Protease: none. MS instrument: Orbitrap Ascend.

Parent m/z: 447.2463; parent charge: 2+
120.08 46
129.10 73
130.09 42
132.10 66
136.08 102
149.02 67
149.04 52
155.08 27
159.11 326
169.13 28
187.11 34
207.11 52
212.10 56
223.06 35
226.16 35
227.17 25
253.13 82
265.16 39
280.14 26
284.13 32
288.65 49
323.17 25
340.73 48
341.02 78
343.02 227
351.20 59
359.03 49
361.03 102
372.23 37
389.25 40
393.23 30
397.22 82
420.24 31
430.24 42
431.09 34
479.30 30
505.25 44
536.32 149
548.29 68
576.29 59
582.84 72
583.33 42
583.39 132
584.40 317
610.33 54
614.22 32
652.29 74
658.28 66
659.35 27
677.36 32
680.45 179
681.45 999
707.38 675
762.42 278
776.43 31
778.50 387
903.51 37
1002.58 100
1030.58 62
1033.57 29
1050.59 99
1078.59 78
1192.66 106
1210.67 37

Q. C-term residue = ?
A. That is leucine or isoleucine (L/I).

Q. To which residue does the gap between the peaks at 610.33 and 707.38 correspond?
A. Peak-to-peak difference 97.05; matches proline (P), residue mass 97.05.

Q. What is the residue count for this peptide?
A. It contains 9 residues.

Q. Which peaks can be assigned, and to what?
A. 132.10 -> y_1; 159.11 -> a_2; 187.11 -> b_2; 397.22 -> y_4; 610.33 -> y_6; 707.38 -> y_7

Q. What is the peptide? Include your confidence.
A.
  SVPNVHGAL - probable

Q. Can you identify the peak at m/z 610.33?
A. m/z 610.33 = y_6; the last 6 residues (NVHGAL), charge 1+.

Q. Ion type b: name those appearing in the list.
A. b2.